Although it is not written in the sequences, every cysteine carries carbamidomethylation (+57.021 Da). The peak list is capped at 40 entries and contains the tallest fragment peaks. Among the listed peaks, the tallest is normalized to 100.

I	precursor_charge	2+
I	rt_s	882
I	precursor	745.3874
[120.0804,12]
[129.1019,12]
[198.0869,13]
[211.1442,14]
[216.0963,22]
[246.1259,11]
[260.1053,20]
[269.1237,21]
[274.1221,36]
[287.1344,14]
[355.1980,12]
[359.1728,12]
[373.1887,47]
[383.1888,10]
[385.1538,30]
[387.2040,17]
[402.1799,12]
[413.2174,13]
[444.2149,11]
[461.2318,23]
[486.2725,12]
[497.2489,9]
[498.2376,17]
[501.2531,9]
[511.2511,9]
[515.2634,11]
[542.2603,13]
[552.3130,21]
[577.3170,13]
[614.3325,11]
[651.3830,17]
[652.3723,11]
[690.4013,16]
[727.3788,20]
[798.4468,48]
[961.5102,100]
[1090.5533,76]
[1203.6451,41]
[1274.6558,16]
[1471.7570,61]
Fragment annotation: 552.3130 y(4); 651.3830 y(5) +V; 798.4468 y(6) +F; 961.5102 y(7) +Y; 1090.5533 y(8) +E; 1203.6451 y(9) +L; 216.0963 b(2) +QS; 287.1344 b(3) +A; 198.0869 b(2)-H2O; 269.1237 b(3)-H2O; 383.1888 b(4)-NH3; 511.2511 b(5)-H2O; 120.0804 imm. F
Assignment: QSALEYFVYTIR [0.99]
Modifications: none | Mass error: -0.7 ppm | Intensity explained: 45% | Backbone bonds with an ion: 7 of 11 | Measured neutral mass: 1488.760 Da | Order taken from the database: Q1-S2, Y9-R12

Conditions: Sample details: material: cells. For digestion, trypsin was used. Acquisition instrument: Orbitrap Fusion Lumos.